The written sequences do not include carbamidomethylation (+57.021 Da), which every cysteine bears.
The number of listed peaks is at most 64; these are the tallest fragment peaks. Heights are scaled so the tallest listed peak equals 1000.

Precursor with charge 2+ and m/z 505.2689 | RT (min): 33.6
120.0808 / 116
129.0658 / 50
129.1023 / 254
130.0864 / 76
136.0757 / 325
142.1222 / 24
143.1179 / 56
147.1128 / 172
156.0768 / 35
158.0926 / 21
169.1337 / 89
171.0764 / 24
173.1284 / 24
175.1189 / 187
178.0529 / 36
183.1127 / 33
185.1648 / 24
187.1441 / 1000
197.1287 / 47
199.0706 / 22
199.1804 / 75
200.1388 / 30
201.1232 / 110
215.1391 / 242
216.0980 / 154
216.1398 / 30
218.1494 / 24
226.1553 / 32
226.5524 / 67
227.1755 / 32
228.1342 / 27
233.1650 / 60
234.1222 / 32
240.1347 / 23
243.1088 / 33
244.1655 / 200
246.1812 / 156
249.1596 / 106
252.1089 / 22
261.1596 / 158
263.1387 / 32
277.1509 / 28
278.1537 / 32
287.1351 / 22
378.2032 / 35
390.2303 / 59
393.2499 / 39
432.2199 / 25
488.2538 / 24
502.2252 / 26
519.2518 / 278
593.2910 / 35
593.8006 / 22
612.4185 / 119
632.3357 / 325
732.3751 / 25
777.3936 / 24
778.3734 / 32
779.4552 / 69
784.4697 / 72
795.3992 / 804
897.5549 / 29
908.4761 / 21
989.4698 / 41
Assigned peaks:
187.14,a2
795.40,y6
632.34,y5
136.08,imm Y
519.25,y4
215.14,b2
175.12,y1
216.10,int SQ
201.12,int LS
197.13,b2-H2O
378.20,b3
183.11,int LS-H2O
778.37,y6-NH3
216.14,b2 13C
502.23,y4-NH3
432.22,y3
777.39,y6-H2O
173.13,int LS-CO
287.14,y2-NH3
908.48,y7
158.09,y1-NH3
Interpretation: TLYLSQER (prob. 99%)
Chemical formula: C44H72N12O15
Monoisotopic mass: 1008.5240 Da
Intensity explained: 58%
Residues whose order the peaks leave open: Q6-E7

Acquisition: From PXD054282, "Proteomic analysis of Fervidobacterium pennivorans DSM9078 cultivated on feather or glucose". Biological source: Fervidobacterium pennivorans DSM 9078. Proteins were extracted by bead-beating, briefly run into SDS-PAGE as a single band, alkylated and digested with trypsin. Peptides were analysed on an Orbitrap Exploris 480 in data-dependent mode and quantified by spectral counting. Recorded for this sample: strain: DSM 9078; genome: CP003260. Peptides were produced with trypsin as the protease. MS instrument: Orbitrap Exploris 480.